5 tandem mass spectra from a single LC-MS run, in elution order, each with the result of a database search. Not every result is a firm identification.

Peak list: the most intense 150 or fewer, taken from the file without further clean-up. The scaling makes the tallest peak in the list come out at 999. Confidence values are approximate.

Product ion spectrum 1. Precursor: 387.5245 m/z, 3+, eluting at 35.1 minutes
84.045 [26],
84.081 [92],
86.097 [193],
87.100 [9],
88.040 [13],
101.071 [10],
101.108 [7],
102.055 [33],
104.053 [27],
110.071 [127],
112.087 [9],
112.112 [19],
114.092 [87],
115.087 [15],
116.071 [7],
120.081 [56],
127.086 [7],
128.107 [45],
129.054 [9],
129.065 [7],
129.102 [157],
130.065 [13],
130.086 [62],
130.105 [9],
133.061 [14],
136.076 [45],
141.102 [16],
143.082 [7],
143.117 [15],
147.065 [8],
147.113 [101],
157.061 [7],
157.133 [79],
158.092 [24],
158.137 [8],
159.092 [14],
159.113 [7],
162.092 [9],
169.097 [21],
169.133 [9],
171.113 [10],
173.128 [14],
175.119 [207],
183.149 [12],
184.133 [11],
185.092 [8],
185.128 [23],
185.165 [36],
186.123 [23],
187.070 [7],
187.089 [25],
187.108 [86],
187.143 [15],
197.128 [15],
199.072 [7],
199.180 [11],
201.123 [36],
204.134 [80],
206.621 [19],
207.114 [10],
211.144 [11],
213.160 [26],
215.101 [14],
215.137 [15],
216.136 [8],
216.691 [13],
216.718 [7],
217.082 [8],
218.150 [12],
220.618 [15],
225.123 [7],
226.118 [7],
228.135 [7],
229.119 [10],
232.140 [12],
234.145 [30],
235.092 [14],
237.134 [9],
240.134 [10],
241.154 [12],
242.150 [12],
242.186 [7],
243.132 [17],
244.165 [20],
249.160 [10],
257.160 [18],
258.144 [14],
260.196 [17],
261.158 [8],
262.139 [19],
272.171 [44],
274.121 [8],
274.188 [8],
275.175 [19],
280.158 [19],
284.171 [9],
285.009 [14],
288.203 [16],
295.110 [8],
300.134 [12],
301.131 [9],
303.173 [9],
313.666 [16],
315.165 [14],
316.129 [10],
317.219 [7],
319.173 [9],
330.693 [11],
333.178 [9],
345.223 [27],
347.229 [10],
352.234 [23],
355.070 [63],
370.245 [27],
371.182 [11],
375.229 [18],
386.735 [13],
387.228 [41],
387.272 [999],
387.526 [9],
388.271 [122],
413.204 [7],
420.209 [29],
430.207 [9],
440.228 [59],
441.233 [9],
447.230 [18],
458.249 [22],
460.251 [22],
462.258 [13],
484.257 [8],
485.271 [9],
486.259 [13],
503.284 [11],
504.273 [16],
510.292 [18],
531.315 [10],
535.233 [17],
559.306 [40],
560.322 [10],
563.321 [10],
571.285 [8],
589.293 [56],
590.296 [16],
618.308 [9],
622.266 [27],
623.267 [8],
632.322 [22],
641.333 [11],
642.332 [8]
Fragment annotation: Imm-L/I (86.097); y1-18 (129.102); Imm-H (110.071); y1 (147.113); Imm-K-17 (84.081); y2-17 (187.108); y2 (204.134); y1-17 (130.086); b3 (440.228); Imm-Y (136.076); Imm-E (102.055); y4 (420.209); y6 (622.266); Imm-E-18 (84.045); y2-18 (186.123); a1 (112.112); a2 (275.175); y5 (535.233); b5^2+ (313.666); b3^2+ (220.618); y3-18 (315.165); Imm-D (88.040); b6^2+ (371.182); precursor^3+ (387.526); b3 M+1 (441.233); Imm-L/I M+1 (87.100); b2 (303.173); y1-18 M+1 (130.105); y3 (333.178); y6 M+1 (623.267); Imm-K (101.108)
Ranked matches:
* [Delta:H(2)C(2)]-LYHVSDSEGK (85%)

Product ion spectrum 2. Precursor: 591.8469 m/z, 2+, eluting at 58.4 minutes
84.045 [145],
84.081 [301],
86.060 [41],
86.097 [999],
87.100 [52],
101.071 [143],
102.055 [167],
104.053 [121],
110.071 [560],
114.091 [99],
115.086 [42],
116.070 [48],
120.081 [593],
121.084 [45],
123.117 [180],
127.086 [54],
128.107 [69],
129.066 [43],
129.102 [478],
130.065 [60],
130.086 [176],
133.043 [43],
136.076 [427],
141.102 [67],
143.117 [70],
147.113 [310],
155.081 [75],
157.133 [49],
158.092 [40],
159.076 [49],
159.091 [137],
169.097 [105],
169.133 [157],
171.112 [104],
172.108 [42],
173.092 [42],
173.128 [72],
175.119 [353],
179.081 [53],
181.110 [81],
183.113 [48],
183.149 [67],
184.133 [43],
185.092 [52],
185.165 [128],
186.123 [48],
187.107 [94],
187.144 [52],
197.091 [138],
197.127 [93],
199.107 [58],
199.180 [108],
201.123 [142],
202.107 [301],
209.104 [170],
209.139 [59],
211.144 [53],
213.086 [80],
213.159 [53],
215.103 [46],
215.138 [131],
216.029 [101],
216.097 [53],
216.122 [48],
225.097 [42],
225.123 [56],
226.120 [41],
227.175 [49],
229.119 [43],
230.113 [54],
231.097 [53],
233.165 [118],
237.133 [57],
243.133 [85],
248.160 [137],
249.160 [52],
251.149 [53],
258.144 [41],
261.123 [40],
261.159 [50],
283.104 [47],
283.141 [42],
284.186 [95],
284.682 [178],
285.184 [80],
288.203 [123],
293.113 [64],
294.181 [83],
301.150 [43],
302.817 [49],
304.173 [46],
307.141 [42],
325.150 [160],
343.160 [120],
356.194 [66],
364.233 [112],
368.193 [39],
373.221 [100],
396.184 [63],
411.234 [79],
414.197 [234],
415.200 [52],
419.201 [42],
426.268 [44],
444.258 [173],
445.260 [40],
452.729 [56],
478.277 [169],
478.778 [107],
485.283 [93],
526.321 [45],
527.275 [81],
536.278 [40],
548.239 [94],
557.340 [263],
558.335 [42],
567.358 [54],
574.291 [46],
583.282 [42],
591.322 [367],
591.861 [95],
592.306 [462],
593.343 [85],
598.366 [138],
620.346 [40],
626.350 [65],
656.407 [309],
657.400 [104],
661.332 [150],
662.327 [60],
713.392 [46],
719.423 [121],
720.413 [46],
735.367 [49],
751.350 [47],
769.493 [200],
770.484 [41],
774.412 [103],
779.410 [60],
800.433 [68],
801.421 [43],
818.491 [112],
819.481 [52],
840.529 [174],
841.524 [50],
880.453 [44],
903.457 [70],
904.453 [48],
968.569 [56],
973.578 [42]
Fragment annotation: Imm-L/I (86.097); y1 (175.119); y6 (656.407); y5 (557.340); b4 (414.197); y7 (769.493); y8 (840.529); y4 (444.258); b3-18 (325.150); Imm-Q-17 (84.045); Imm-Q (101.071); b2-18 (197.091); b3 (343.160); y3 (373.221); a2 (187.107); b5 (527.275); y3-17 (356.194); b6 (626.350); b4-18 (396.184); Imm-L/I M+1 (87.100); b4 M+1 (415.200); b2 (215.103); y10-18^2+ (526.321); int. TQA (301.150); int. TQA-18 (283.141); a1 (86.060); y4 M+1 (445.260); y1-17 (158.092)
Ranked matches:
* [Acetyl]-ATQALVLAPTR (80%)

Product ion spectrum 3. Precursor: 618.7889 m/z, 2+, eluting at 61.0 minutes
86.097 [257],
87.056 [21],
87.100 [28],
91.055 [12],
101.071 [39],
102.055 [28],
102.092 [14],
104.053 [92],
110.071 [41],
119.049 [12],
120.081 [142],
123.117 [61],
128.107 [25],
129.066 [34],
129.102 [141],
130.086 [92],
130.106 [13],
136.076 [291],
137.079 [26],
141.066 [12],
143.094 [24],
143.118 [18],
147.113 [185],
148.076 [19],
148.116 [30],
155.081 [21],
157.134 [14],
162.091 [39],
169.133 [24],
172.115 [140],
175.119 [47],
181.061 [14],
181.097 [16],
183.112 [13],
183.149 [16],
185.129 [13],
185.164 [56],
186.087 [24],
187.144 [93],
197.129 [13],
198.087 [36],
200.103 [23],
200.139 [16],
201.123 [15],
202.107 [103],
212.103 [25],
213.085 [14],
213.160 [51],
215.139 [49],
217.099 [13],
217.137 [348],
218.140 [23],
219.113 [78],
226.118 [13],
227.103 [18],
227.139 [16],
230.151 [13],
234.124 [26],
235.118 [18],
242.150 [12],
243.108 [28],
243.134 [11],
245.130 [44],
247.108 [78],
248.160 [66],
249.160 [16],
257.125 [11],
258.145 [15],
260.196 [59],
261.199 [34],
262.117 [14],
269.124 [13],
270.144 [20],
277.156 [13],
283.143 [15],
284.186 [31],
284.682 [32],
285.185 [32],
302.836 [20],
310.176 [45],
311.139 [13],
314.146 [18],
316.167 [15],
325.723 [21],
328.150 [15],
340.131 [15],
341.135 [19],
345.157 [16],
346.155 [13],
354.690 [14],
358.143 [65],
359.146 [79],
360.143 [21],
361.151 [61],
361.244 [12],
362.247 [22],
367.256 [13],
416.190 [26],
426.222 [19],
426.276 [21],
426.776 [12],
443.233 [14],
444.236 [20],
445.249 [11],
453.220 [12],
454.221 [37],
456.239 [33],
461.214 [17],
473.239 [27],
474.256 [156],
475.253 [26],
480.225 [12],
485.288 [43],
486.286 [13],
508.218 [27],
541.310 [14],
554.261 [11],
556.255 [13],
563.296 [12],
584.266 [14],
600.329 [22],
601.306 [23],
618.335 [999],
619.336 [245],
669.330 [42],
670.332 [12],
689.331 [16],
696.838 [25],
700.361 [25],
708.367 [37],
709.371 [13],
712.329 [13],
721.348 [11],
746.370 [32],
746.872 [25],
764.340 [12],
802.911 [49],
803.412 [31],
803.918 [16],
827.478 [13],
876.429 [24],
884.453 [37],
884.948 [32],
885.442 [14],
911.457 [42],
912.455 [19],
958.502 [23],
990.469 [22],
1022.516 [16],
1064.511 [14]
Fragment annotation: Imm-Y (136.076); y1 (147.113); Imm-F (120.081); y1-18 (129.102); y1-17 (130.086); b2 (247.108); a2 (219.113); b3 (361.151); y2 (310.176); a1 (162.091); Imm-Q (101.071); y1 M+1 (148.116); y3 (473.239); b4 (508.218); Imm-Y M+1 (137.079); y6 (876.429); y7 (990.469); Imm-N (87.056); y4-17 (584.266); y5-17 (712.329); y1-18 M+1 (130.106); b6 (764.340); a4 (480.225)
Ranked matches:
* [Delta:H(2)C(2)]-YGNFQQYYK (85%)

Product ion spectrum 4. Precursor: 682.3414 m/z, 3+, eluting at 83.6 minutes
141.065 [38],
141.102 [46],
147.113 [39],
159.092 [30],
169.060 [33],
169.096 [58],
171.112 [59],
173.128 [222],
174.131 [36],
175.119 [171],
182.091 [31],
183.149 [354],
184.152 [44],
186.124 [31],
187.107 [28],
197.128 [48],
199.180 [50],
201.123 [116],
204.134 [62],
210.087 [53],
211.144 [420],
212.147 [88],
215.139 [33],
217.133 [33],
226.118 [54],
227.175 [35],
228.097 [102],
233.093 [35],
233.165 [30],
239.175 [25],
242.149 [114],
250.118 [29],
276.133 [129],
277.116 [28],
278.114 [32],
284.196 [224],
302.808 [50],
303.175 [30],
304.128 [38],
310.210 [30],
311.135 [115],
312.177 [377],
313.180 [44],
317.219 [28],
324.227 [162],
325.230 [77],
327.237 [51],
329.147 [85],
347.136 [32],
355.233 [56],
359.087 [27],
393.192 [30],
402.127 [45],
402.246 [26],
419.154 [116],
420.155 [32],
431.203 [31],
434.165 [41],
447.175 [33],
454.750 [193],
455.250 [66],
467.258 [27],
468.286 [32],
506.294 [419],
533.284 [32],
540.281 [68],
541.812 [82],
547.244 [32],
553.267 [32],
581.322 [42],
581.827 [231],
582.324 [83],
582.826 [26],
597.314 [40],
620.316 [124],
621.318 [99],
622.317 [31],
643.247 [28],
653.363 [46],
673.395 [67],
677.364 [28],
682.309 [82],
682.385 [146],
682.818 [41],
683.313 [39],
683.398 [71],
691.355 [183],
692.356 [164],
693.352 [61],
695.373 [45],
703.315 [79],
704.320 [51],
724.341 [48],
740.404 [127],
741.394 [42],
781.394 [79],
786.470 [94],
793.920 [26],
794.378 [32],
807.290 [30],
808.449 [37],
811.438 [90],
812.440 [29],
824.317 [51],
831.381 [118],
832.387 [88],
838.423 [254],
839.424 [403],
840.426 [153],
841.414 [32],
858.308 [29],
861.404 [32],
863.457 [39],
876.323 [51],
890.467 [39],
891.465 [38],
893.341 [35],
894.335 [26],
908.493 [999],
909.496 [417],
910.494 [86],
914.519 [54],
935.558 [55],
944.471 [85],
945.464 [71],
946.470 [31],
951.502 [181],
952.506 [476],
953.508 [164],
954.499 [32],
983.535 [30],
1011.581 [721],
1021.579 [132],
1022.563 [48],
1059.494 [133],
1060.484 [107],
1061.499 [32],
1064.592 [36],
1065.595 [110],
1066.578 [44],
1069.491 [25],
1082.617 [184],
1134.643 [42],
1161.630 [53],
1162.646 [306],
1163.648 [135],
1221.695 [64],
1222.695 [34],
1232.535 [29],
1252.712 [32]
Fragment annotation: y8 (908.493); y8 M+1 (909.496); y2 (312.177); y8^2+ (454.750); y1 (175.119); int. LLP (324.227); y9 (1021.579); y6 (740.404); b3-18 (311.135); b2 (228.097); y7 (811.438); y8 M+2 (910.494); b3 (329.147); int. LLP M+1 (325.230); y4 (540.281); y8^2+ M+1 (455.250); y11 (1221.695); b2-18 (210.087); b7 (824.317); y5 (653.363); y2 M+1 (313.180); y10 (1134.643); y13-17^2+ (741.394); y8-18 (890.467); y8-18 M+1 (891.465); b8-18 (893.341); y11 M+1 (1222.695); int. NTM (347.136); b7-17 (807.290); y7 M+1 (812.440); b6-18 (643.247)
Ranked matches:
* [Acetyl]-ANTMSNYSLLPASLLDHR (85%)

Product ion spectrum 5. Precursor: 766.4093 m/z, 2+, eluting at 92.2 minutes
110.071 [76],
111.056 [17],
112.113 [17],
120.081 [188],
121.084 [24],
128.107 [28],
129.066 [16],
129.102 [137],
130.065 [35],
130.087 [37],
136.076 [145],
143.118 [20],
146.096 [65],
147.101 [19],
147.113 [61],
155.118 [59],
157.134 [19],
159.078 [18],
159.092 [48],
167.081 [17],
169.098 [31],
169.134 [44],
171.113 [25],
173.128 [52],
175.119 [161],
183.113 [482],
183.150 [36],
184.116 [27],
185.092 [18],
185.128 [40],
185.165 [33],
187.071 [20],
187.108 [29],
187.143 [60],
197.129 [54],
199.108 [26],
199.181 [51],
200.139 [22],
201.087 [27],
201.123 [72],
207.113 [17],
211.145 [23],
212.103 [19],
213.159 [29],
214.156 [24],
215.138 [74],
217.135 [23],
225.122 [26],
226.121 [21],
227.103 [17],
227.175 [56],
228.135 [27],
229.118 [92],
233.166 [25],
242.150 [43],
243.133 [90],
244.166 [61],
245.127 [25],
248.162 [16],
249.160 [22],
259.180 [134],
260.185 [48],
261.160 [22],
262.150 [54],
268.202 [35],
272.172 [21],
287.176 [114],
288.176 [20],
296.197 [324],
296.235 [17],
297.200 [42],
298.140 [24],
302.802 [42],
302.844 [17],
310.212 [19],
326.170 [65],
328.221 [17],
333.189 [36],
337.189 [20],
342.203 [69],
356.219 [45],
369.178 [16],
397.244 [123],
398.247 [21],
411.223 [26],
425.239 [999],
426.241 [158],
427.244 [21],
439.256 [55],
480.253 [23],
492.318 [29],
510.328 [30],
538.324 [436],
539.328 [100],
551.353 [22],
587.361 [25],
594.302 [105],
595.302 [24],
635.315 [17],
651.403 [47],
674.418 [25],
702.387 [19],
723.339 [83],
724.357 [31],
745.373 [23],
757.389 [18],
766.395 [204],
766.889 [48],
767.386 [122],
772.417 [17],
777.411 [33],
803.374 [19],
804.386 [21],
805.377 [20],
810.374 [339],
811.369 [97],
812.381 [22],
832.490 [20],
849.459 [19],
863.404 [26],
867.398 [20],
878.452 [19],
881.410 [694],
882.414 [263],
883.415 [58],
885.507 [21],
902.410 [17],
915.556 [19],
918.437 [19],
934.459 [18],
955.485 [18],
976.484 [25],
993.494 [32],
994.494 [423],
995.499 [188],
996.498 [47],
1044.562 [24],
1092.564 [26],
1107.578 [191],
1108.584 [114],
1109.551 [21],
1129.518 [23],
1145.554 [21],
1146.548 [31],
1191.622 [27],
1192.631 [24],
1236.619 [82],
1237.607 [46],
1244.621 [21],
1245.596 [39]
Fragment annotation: b4 (425.239); y8 (881.410); b2 (183.113); b5 (538.324); y9 (994.494); y7 (810.374); b3 (296.197); y8 M+1 (882.414); y10 (1107.578); y9 M+1 (995.499); Imm-F (120.081); y1 (175.119); b4 M+1 (426.241); a4 (397.244); y10 M+1 (1108.584); y5 (594.302); b5 M+1 (539.328); int. LE (243.133); y6 (723.339); y11 (1236.619); int. LE-28 (215.138); a2 (155.118); y8 M+2 (883.415); int. LI (227.175); y2 (262.150); int. LI-28 (199.181); y9 M+2 (996.498); b6 (651.403); int. LEL (356.219); b3 M+1 (297.200); int. IA (185.128); y3 (333.189); a3 (268.202); a5 (510.328); b2 M+1 (184.116); y8-18 (863.404); int. LE-18 (225.122); int. GL (171.113); y2-17 (245.127); y9-18 (976.484); Imm-F M+1 (121.084); y5 M+1 (595.302); y4 (480.253); a4 M+1 (398.247); b4 M+2 (427.244); int. GL-28 (143.118); int. IA-28 (157.134); int. AS (159.078)
Ranked matches:
* [Delta:H(2)C(2)]-VGLELIASENFASR (90%)

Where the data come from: The sample originates from Mus musculus. Jejunum enterocyte lysates (Triton X-100/NP40); lactose-agarose pull-down with on-bead trypsin/LysC digestion, or Gal3-His Ni-NTA pull-down, SDS-PAGE band, in-gel digestion, StageTip desalting; nanoLC-MS/MS on Q Exactive HF-X or Orbitrap Fusion. Sample conditions: strain: C57BL/6; material: jejunum enterocytes. Protease used: trypsin. Fragmentation method: HCD.